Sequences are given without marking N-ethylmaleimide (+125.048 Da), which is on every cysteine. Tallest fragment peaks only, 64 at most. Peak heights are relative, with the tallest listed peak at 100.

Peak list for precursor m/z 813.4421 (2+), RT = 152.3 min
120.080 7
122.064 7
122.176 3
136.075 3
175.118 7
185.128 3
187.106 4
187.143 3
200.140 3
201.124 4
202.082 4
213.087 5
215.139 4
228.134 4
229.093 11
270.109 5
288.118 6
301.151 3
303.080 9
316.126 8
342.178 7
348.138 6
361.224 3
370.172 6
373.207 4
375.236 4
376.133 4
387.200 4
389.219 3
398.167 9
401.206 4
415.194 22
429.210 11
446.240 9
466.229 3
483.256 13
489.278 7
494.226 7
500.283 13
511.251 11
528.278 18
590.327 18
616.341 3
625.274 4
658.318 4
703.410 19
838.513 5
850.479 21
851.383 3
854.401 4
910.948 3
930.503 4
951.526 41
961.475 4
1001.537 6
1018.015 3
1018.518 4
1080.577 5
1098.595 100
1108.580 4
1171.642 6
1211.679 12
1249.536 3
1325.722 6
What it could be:
* VSNNIFTFLTNSIR (confidence 99%)
PTMs: none
Calculated monoisotopic mass: 1624.8573 Da
Precursor error: +7.6 ppm
Intensity explained: 71%
Bonds covered: 11 of 13
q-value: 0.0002
Source protein: Vacuolar fusion protein MON1 homolog (Mon1, Q9VR38)
Protein positions: 249-262
Protein's organism: Drosophila melanogaster
Peak assignments: 120.080 is imm(F), 175.118 is y1, 187.106 is b2, 187.143 is int. LT-CO, 200.140 is int. NI-CO, 201.124 is int. SI, 202.082 is int. SN, 215.139 is int. LT, 228.134 is int. NI, 229.093 is int. NN, 301.151 is b3, 316.126 is int. SNN, 342.178 is int. NNI, 375.236 is y3, 387.200 is a4, 398.167 is b4-NH3, 415.194 is b4, 429.210 is int. SNNI, 489.278 is y4, 500.283 is a5, 511.251 is b5-NH3, 528.278 is b5, 590.327 is y5, 658.318 is b6-NH3, 703.410 is y6, 850.479 is y7, 951.526 is y8, 1080.577 is y9-H2O, 1098.595 is y9, 1211.679 is y10, 1325.722 is y11

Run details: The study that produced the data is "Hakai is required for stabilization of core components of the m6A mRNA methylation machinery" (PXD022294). This one is from Drosophila melanogaster. The study asks how the E3 ubiquitin ligase Hakai contributes to the m6A mRNA methyltransferase complex in Drosophila S2R+ cells. Proteome analyses compared Hakai-depleted cells with lacZ dsRNA control cells using SILAC forward and reverse label swaps, and label-free proteomes were acquired for control knockdowns. Conditions of this sample: strain: S2R+; material: cells; silac mix: Hakai knockdown (heavy) vs lacZ control knockdown (light), forward. Protease: trypsin. For these measurements the instrument was Q Exactive Plus and fragmentation was done by HCD.